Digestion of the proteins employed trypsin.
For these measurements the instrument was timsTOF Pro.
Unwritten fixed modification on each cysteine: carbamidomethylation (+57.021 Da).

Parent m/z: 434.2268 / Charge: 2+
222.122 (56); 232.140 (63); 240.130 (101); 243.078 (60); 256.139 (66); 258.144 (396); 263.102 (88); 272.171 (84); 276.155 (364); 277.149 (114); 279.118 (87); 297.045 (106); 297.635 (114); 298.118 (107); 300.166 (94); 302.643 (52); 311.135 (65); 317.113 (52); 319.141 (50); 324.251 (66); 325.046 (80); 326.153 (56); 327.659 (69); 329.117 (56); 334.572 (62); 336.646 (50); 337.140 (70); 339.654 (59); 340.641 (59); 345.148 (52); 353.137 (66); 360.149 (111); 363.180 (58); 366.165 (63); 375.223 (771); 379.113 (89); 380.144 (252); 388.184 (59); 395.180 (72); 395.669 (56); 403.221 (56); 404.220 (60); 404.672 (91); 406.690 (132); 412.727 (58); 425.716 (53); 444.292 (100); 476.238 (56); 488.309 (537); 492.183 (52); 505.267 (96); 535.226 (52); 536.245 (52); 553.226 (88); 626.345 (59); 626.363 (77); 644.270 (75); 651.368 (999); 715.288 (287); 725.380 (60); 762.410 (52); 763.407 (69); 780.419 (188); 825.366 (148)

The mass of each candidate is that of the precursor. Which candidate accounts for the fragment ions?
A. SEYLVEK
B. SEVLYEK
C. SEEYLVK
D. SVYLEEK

A, SEYLVEK. Tally of matched b and y ions: 6 for A, 3 for B, 2 for C and 2 for D.

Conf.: firm
Ion assignments: 258.14 [y2-H2O]; 276.16 [y2]; 375.22 [y3]; 380.14 [b3]; 425.72 [prec-NH3++]; 488.31 [y4]; 505.27 [internal EYLV]; 651.37 [y5]; 762.41 [y6-H2O]; 780.42 [y6]